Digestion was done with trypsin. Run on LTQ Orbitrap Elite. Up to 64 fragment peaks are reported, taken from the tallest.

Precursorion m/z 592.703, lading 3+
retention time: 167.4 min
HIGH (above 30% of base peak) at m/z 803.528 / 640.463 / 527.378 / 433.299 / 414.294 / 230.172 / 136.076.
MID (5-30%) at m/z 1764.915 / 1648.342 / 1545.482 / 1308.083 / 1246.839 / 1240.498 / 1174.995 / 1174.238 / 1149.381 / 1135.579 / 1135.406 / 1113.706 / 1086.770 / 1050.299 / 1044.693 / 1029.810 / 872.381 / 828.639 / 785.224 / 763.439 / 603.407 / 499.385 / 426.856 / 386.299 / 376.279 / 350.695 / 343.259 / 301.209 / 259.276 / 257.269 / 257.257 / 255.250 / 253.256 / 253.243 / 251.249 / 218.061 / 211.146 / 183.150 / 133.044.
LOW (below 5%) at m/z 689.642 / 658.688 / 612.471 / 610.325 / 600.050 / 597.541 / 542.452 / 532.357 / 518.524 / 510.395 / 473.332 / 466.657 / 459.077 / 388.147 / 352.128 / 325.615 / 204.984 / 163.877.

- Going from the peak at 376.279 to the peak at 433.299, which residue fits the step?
  Measured gap 57.020 versus residue mass 57.021: a match to glycine (G).

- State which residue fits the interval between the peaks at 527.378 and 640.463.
  The two peaks differ by 113.085; this matches leucine or isoleucine (L/I), residue mass 113.084.

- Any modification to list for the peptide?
  Yes, this peptide has a TMT 6/10/11-plex tag on the N-terminus, carbamidomethylation on C8 and a TMT 6/10/11-plex tag on K12.

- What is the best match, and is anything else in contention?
  [TMT6plex]-AILIYPLC[Carbamidomethyl]GIGK[TMT6plex] (prob. 99%)

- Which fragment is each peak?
  133.044: imm C(cam) | 136.076: imm Y | 183.150: internal-PL-28 | 211.146: internal-PL | 218.061: internal-C[Carbamidomethyl]G | 230.172: whole tag | 301.209: b1 | 376.279: y1 | 386.299: a2 | 414.294: b2 | 433.299: y2 | 499.385: a3 | 527.378: b3 | 603.407: y4 | 612.471: a4 | 640.463: b4 | 763.439: y5 | 803.528: b5